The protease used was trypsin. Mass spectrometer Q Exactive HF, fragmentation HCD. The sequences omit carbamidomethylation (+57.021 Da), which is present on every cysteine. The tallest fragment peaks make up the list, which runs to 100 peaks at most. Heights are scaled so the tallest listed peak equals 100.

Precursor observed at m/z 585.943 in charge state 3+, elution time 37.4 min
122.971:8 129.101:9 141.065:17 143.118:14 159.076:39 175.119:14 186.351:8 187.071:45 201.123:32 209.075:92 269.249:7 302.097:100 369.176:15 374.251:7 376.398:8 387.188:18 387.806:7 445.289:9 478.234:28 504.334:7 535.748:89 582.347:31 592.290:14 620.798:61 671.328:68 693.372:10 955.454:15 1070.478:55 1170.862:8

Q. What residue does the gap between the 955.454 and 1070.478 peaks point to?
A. Here the gap is 115.024, a match for asparagine (N) with deamidation with its residue mass of 115.027.

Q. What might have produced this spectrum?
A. ADDLTGIN(+0.98)DEEHAAKR
Posterior probability: 99%
Could also be: none found

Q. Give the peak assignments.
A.
  302.097 b3
  535.748 y9^2+
  671.328 y12^2+
  620.798 y11^2+
  1070.478 y9
  187.071 b2
  159.076 a2
  582.347 y5
  478.234 y8^2+
  387.188 int. DLTG
  955.454 y8
  592.290 y10^2+
  175.119 y1
  693.372 y6-18
  445.289 y4
  374.251 y3

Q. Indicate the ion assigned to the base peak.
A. m/z 302.097 is due to b3, that is, the first 3 residues (ADD), charge 1+.

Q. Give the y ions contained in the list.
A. y1, y3, y4, y5, y8, y9, y10, y11 and y12.